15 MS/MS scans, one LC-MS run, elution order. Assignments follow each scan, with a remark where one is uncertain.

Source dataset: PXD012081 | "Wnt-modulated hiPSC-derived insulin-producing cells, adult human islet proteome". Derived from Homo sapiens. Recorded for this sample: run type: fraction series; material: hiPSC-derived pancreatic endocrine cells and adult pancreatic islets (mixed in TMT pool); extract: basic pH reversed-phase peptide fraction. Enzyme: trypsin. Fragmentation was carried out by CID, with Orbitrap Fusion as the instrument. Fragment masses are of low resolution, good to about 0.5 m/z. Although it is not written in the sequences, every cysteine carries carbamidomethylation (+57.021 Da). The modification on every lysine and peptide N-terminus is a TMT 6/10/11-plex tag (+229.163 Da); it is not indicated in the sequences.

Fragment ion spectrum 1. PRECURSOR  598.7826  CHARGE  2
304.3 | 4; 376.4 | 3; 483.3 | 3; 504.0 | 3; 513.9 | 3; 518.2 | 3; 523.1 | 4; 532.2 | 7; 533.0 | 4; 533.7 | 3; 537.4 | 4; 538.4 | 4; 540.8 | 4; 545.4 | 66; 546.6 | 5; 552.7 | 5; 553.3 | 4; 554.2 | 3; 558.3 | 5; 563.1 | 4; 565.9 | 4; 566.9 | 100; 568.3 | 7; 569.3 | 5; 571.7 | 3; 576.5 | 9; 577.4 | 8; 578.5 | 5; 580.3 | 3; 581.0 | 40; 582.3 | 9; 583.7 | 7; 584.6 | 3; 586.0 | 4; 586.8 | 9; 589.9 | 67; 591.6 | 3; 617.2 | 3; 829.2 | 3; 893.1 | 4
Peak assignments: none
First choice: no reliable match

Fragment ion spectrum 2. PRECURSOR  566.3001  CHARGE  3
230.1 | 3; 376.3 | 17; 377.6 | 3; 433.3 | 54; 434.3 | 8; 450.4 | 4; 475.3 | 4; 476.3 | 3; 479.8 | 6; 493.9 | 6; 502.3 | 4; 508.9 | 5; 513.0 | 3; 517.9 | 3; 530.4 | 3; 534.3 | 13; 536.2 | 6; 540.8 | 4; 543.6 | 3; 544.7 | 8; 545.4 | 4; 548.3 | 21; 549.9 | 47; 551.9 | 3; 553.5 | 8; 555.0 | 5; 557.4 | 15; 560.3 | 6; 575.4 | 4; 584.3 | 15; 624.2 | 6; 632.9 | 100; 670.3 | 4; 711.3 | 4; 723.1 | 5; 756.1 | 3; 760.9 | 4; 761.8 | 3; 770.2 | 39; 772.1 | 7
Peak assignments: none
First choice: not identified

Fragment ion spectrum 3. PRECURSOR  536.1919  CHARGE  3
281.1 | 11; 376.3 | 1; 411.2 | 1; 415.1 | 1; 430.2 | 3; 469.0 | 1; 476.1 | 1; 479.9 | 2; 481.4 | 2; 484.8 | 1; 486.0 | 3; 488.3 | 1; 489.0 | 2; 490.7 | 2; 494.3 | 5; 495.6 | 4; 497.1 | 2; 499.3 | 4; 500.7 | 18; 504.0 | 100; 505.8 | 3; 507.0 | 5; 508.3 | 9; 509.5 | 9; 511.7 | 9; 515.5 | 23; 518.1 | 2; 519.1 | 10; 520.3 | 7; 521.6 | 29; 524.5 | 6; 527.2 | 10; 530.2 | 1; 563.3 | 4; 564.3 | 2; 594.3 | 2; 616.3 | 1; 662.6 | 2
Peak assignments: none
First choice: no peptide assigned

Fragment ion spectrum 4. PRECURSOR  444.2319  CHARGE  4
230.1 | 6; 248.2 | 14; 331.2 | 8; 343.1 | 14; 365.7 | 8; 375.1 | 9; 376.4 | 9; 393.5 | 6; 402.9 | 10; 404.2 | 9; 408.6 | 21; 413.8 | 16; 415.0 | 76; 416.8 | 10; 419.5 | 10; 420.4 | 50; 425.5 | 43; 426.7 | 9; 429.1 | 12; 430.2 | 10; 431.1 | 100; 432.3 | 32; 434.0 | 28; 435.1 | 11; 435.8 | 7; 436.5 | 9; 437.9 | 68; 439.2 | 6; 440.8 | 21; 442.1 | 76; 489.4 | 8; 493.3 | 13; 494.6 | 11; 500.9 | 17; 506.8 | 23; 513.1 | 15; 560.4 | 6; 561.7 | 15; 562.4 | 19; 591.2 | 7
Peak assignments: none
First choice: no reliable match

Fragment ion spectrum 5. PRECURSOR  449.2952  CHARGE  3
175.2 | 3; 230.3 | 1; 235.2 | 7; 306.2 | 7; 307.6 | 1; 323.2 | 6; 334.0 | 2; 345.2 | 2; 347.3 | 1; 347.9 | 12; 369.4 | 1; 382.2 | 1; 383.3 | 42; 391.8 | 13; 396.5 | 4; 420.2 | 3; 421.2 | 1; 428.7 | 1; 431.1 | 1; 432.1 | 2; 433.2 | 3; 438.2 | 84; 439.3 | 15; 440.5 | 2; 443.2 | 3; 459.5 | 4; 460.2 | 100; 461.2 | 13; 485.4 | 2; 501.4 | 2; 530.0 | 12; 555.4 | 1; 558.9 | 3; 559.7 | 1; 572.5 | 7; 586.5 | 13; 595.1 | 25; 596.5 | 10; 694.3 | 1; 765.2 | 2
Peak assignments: y1 +R at 175.2; b3++ +FGK at 396.5; b6++ +PLG at 530.0; b7++ +I at 586.5
First choice: FGKPLGIR 65%

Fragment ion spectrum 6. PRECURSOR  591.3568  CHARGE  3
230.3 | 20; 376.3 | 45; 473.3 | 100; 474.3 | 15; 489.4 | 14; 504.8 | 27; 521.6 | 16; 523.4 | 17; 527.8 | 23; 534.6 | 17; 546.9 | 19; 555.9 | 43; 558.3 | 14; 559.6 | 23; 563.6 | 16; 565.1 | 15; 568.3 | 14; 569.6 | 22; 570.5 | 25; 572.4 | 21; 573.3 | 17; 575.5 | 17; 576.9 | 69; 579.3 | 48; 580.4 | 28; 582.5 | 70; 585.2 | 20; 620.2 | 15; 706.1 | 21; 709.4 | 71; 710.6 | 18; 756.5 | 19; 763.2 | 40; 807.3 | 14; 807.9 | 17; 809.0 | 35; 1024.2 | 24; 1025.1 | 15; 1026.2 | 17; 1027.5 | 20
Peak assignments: none
First choice: no reliable match

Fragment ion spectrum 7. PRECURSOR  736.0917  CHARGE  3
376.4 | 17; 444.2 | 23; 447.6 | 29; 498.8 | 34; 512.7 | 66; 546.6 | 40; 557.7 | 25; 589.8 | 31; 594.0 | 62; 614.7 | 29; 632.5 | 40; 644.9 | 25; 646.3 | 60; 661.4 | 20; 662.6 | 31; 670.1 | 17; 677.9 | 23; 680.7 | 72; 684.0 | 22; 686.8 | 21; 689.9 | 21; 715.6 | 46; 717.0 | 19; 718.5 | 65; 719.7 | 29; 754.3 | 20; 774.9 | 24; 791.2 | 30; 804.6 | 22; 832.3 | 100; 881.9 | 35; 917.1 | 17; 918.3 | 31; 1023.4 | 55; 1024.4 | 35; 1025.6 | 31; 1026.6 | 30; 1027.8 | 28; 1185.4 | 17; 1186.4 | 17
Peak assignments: none
First choice: unassigned

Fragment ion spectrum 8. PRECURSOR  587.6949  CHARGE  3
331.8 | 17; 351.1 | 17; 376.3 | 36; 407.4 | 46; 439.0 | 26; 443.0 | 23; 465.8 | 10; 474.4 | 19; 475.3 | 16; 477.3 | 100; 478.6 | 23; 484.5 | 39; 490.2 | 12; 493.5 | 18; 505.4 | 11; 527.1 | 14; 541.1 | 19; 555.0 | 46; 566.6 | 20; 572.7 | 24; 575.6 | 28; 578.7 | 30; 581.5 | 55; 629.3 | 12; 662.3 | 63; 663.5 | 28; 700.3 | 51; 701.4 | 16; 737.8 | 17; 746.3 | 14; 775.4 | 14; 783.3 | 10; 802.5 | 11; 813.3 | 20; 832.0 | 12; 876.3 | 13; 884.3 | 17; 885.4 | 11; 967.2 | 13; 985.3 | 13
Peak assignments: y1 +K at 376.3; y2 +E at 505.4; y5 +EEI at 876.3; y5++ at 439.0; y6++ +A at 474.4; b6++ at 572.7; b7++ +I at 629.3
First choice: QKVAEEIEK 25%

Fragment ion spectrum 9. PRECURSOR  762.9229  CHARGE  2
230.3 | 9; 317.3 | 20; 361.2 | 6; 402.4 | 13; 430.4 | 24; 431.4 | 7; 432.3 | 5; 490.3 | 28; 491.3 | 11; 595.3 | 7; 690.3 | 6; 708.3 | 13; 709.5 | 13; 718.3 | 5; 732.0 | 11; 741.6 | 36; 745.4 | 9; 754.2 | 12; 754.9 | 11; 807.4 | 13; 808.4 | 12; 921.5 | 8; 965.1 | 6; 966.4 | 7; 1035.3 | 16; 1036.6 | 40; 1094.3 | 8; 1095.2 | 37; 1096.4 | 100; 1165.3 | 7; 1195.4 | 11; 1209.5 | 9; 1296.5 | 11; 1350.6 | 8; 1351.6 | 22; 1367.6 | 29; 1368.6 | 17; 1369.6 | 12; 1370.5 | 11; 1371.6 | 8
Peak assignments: y3 +VSR at 361.2; y11 at 1035.3; b2 +FL at 490.3; b8 at 1036.6; b12 at 1350.6; precursor-NH3++ at 754.9; b2 isotope at 491.3
First choice: FLLSGAM[Oxidation]AGAVSR 65%

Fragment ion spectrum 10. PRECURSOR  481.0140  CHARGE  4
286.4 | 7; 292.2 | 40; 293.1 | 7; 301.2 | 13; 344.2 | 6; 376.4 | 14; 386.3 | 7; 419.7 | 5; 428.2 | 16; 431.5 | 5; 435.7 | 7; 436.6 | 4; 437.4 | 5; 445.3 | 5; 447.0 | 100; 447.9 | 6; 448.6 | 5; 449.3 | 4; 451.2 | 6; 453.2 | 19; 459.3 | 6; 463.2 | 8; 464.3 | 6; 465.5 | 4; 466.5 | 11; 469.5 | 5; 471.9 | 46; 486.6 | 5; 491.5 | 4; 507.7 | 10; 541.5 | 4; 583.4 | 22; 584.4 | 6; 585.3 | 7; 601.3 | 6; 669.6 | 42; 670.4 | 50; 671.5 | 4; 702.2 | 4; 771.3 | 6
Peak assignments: none
First choice: not identified

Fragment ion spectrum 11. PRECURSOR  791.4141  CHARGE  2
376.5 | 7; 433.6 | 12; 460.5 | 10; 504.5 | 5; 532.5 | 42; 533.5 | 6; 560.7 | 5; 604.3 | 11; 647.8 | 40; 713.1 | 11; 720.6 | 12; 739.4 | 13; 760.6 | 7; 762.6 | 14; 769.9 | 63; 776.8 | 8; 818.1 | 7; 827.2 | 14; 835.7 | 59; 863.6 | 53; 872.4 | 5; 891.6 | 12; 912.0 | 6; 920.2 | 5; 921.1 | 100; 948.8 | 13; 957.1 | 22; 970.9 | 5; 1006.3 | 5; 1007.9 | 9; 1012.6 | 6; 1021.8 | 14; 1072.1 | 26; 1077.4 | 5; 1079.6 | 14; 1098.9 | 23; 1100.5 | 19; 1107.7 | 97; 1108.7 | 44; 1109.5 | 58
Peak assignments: none
First choice: unidentified

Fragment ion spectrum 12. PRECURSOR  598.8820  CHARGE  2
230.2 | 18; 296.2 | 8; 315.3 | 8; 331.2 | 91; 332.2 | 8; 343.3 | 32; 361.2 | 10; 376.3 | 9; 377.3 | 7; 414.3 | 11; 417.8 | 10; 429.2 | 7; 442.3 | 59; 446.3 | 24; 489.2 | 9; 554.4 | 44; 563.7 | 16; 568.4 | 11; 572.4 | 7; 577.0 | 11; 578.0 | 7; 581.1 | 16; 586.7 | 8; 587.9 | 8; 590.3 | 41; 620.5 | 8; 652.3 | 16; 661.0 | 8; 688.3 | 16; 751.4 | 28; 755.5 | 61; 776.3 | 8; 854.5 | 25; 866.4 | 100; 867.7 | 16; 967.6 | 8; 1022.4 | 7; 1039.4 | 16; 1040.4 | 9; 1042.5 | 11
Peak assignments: none
First choice: unknown

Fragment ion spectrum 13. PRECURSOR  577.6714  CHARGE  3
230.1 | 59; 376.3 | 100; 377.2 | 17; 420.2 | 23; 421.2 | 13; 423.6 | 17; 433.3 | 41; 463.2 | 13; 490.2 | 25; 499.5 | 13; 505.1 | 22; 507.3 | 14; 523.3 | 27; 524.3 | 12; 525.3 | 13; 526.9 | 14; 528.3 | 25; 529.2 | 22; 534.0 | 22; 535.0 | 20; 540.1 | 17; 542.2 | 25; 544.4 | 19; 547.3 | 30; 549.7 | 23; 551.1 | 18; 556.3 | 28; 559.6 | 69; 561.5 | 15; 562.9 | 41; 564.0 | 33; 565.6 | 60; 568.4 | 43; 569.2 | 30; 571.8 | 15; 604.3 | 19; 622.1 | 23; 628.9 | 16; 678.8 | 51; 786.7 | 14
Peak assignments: none
First choice: no confident match

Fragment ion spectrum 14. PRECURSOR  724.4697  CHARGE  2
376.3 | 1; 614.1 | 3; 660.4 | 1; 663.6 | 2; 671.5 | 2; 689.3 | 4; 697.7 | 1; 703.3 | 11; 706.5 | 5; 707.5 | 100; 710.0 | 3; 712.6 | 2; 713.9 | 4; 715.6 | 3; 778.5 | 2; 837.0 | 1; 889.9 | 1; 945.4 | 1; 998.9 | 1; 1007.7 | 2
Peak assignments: y1 +K at 376.3; precursor-H2O++ at 715.6
First choice: LIITPGTFK 45%

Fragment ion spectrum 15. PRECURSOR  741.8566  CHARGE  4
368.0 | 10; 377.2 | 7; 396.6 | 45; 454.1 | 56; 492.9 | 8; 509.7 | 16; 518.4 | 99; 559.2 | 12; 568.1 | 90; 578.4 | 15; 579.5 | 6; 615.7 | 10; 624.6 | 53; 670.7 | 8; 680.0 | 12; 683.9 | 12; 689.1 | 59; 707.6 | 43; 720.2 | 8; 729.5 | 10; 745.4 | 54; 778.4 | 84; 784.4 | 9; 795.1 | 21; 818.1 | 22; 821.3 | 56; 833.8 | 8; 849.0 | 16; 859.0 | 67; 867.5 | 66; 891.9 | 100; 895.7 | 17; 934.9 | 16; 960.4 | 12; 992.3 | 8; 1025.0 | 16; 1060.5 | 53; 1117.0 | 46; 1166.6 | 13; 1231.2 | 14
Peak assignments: none
First choice: no peptide assigned